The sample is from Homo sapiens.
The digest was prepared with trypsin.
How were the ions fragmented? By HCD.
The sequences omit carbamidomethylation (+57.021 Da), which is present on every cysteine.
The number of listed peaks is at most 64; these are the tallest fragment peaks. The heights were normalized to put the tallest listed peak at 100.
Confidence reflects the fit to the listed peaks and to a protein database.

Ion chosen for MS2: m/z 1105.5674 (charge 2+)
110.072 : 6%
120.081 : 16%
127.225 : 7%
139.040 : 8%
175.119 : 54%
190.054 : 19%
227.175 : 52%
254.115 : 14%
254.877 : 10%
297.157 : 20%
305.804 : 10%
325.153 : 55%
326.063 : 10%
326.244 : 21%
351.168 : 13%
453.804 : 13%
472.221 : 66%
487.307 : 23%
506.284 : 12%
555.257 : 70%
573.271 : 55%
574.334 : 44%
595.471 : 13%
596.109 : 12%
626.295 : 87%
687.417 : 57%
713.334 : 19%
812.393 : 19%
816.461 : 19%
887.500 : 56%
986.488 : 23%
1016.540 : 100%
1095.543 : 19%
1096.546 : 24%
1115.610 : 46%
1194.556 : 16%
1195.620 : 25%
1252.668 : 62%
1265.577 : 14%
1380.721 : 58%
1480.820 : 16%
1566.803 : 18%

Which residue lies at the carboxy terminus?
R, arginine.

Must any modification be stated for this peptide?
Yes: cyclisation to pyroglutamate on the N-terminus.

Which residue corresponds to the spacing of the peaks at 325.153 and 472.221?
Peak-to-peak difference 147.068; matches phenylalanine (F), residue mass 147.068.

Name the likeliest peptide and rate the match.
(pyro)-QAAAFTASVQHVEAELSAQIR
Probability: 99%

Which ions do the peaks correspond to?
- 110.07: immonium H
- 120.08: immonium F
- 175.12: y1
- 254.12: b3
- 297.16: a4
- 325.15: b4
- 472.22: b5
- 487.31: y4
- 555.26: b6-H2O
- 573.27: b6
- 574.33: y5
- 626.30: b7-H2O
- 687.42: y6
- 713.33: b8-H2O
- 812.39: b9-H2O
- 816.46: y7
- 887.50: y8
- 1016.54: y9
- 1115.61: y10
- 1252.67: y11
- 1380.72: y12

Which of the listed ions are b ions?
b3, b4, b5 and b6.